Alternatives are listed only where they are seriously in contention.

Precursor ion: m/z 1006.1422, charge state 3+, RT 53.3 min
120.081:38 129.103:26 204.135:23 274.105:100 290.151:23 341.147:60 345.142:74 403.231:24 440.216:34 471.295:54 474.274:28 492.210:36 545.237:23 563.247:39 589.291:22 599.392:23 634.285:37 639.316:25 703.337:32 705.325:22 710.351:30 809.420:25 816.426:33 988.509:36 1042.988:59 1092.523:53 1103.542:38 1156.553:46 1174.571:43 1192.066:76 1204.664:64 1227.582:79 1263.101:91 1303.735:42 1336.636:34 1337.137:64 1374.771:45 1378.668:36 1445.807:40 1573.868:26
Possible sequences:
* SDAAFAAAQVAEAAAAEAGFADTALNDAAQGK with a sodium ion in place of a proton (+21.982 Da) (unlocalised): highly likely
Protein match: UPF0324 membrane protein DVU_0943 (DVU_0943, Q72DI6)
Protein's organism: Nitratidesulfovibrio vulgaris
Observed mass: 3015.405 Da
Interpreted peaks:
120.08 → imm(F)
129.10 → y1-H2O
204.14 → y2
274.11 → b3
290.15 → internal AAF
345.14 → b4
403.23 → y4
474.27 → y5
492.21 → b5
545.24 → b6-H2O
563.25 → b6
589.29 → y6
634.29 → b7
703.34 → y7
705.33 → b8
816.43 → y8
988.51 → y10
1042.99 → y22²⁺
1092.52 → y23²⁺
1103.54 → y11
1156.55 → y24²⁺
1174.57 → y12
1192.07 → y25²⁺
1227.58 → y26²⁺
1263.10 → y27²⁺
1336.64 → y28²⁺
1337.14 → y28²⁺ isotope
1378.67 → y14

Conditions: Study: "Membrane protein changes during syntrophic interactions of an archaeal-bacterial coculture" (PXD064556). The study's record names Nitratidesulfovibrio vulgaris str. Hildenborough and Methanococcus maripaludis S2. Conditions of this sample: material: whole cells; medium: CCMA medium, anaerobic, 37 °C; time: stationary phase. Protease: trypsin. Which instrument and fragmentation? Orbitrap Exploris 480 and HCD.